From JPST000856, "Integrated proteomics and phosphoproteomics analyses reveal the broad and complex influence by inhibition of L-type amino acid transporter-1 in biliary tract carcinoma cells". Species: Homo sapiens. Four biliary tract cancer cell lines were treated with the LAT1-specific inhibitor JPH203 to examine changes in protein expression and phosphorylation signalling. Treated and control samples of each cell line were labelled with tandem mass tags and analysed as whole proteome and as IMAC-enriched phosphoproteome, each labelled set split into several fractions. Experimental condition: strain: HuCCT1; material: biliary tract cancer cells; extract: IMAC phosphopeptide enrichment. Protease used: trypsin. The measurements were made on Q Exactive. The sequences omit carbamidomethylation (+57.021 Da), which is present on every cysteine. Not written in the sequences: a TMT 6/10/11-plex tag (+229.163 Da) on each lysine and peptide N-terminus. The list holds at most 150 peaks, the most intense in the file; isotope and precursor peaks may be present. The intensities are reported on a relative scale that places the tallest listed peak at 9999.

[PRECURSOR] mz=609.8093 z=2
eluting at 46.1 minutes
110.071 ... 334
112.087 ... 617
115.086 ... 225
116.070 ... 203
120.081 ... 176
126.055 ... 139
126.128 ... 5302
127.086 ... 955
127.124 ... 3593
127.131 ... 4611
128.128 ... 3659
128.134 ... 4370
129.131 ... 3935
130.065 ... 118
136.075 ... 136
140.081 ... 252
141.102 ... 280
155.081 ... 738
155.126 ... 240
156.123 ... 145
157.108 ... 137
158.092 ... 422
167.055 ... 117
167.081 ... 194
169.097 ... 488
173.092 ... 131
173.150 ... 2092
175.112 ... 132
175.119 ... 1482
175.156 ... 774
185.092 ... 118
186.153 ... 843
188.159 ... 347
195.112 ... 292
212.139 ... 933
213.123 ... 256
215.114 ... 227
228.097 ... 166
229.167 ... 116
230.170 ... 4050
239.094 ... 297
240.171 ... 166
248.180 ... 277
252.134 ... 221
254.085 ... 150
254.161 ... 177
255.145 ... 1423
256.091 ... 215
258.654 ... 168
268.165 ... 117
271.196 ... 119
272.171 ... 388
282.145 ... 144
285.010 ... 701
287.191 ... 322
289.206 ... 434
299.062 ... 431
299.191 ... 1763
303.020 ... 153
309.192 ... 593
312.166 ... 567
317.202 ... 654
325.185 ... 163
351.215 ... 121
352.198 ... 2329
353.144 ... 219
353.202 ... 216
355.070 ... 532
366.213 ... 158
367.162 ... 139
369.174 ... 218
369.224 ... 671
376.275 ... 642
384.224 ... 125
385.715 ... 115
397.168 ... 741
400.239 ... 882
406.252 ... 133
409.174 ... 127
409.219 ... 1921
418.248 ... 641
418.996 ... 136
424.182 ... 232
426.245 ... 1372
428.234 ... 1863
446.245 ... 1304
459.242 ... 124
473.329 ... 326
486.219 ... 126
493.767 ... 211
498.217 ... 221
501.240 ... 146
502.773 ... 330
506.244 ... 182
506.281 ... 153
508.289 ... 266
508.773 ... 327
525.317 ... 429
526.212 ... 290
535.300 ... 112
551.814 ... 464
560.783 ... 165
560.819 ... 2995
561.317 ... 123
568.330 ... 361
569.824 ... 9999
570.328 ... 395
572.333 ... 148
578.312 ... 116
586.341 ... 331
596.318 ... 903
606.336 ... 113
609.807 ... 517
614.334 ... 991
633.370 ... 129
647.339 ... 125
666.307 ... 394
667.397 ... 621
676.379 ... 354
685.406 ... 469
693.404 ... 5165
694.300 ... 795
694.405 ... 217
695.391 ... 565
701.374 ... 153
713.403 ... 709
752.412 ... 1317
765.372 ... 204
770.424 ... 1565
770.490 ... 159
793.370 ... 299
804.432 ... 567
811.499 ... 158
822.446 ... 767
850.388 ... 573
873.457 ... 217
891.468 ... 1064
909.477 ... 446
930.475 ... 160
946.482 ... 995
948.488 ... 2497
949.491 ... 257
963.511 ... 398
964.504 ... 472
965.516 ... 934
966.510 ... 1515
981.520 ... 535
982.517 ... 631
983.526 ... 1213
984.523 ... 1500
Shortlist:
- S[+79.9663]EPAVGPPR (99%)
Modified residues: phosphorylation on S1
Theoretical neutral mass: 1217.6008 Da
Intensity explained: 52%
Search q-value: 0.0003
Protein: Sorbin and SH3 domain-containing protein 2 (SORBS2, O94875)
Protein positions: 259-267
Observed mass: 1217.604 Da
Residues whose order the peaks leave open: P3-A4
Explained peaks:
- R-NH3 immonium, 112.087
- reporter ion, 126.128
- reporter ion, 127.124
- reporter ion, 127.131
- reporter ion, 128.128
- reporter ion, 128.134
- reporter ion, 129.131
- y1-H2O, 157.108
- y1-NH3, 158.092
- y1, 175.119
- whole tag, 230.170
- int GPP, 252.134
- y2-H2O, 254.161
- y2-NH3, 255.145
- int PAV, 268.165
- y2, 272.171
- int PAVG, 325.185
- y3-H2O, 351.215
- y3-NH3, 352.198
- y3-NH3 13C, 353.202
- a1, 369.174
- y3, 369.224
- b1, 397.168
- y4-NH3, 409.219
- y4, 426.245
- b2-H3PO4, 428.234
- a2, 498.217
- y5-NH3, 508.289
- y5, 525.317
- b2, 526.212
- precursor-H3PO4++, 560.819
- precursor-H3PO4++ 13C, 561.317
- b4-H3PO4, 596.318
- precursor++, 609.807
- a4, 666.307
- y7-NH3, 676.379
- y7, 693.404
- b4, 694.300
- y7 13C, 694.405
- b5-H3PO4, 695.391
- b6-H3PO4, 752.412
- a5, 765.372
- b5, 793.370
- y8-H2O, 804.432
- y8, 822.446
- b6, 850.388